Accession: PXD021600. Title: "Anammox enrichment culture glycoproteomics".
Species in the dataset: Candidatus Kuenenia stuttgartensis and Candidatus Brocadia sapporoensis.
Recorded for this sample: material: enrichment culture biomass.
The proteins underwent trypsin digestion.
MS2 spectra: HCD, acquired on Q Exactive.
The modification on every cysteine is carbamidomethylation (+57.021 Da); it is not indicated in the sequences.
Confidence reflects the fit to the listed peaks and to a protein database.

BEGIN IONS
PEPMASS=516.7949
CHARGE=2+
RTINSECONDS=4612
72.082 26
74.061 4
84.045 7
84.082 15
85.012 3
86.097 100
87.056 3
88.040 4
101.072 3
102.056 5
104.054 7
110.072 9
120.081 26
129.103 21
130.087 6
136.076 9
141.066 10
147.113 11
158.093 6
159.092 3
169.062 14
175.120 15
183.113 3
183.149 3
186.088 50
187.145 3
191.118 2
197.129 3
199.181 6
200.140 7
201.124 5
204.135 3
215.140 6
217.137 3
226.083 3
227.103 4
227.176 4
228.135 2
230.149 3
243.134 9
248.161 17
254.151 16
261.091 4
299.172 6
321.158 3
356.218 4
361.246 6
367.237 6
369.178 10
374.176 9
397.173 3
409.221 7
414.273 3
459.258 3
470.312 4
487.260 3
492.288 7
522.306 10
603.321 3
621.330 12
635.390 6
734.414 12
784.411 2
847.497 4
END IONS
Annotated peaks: 86.097 [Imm-L/I], 186.088 [b2], 129.103 [y1-H2O], 248.161 [y2], 84.082 [Imm-K-NH3], 169.062 [b2-NH3], 621.330 [y5], 734.414 [y6], 147.113 [y1], 374.176 [LEM internal], 243.134 [LE internal], 84.045 [Imm-E-H2O], 492.288 [y4], 200.140 [NI-CO internal], 104.054 [Imm-M], 158.093 [a2], 130.087 [y1-NH3], 361.246 [y3], 199.181 [IL-CO internal], 299.172 [b3], 215.140 [IT internal], 102.056 [Imm-E], 227.176 [IL internal], 847.497 [y7], 356.218 [ILE internal], 74.061 [Imm-T], 261.091 [EM internal], 187.145 [IT-CO internal], 197.129 [IT-H2O internal], 487.260 [ILEM internal], 230.149 [y2-H2O], 87.056 [Imm-N], 603.321 [y5-H2O], 228.135 [NI internal]
Interpretation: ANILEMITK
Estimated confidence: near certain
Molecular formula: C45H81N11O14S
Backbone bonds with an ion: 7 of 8
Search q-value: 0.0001
Source protein: Elongation factor G (fusA, Q1Q141)
Position in protein: 626-634
Observed mass: 1031.575 Da
Order taken from the database: A1-N2